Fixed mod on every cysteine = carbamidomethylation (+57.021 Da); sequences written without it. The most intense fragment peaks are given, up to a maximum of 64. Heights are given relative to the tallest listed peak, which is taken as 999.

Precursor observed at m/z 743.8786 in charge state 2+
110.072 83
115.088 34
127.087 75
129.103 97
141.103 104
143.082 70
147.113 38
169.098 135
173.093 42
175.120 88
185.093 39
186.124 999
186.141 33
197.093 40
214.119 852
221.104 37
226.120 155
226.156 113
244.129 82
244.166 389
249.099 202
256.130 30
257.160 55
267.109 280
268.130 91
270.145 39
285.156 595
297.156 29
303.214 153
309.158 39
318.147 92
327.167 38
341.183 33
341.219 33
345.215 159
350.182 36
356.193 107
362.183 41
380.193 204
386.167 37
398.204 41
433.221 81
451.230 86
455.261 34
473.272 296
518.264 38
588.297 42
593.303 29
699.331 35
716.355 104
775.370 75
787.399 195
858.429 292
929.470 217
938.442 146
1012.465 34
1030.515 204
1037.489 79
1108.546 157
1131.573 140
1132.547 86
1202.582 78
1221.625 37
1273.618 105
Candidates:
1. NVAATTAAAQDGATPK - 0.99
Mods: none | Chemical formula: C61H103N19O24 | Precursor error: +0.2 ppm | Explained intensity: 68% | Cleavages seen: 13 of 15 | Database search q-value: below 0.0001 | Source protein: glutamine--tRNA ligase (NCU07926, Q7S9Z2) | Residues: 63-78 | Species: Neurospora crassa | Residues whose order the peaks leave open: N1-V2, G12-A13
Peak labels:
115.088 internal AA-CO
129.103 y1-H2O
143.082 internal AA
147.113 y1
173.093 internal AT
186.124 a2
197.093 b2-NH3
214.119 b2
226.120 internal AAT-H2O
226.156 y2-H2O
244.129 internal AAT
244.166 y2
257.160 a3
268.130 b3-NH3
270.145 internal ATP
285.156 b3
327.167 internal GATP
345.215 y3
356.193 b4
386.167 internal AAQD
455.261 y5-H2O
473.272 y5
588.297 y6
699.331 y7-NH3
716.355 y7
787.399 y8
858.429 y9
929.470 y10
1030.515 y11
1131.573 y12
1202.582 y13
1273.618 y14

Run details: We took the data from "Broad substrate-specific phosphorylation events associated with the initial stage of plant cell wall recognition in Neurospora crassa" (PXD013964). The sample analysed here came from Neurospora crassa. Conditions of this sample: strain: FGSC 2489; genotype: wild type; medium: Vogel's salts, pre-grown on 2% sucrose; treatment: cellobiose; dose: 0.5%; time: 2 minute. Proteins were cut into peptides with trypsin. Instrument for these spectra: Q Exactive.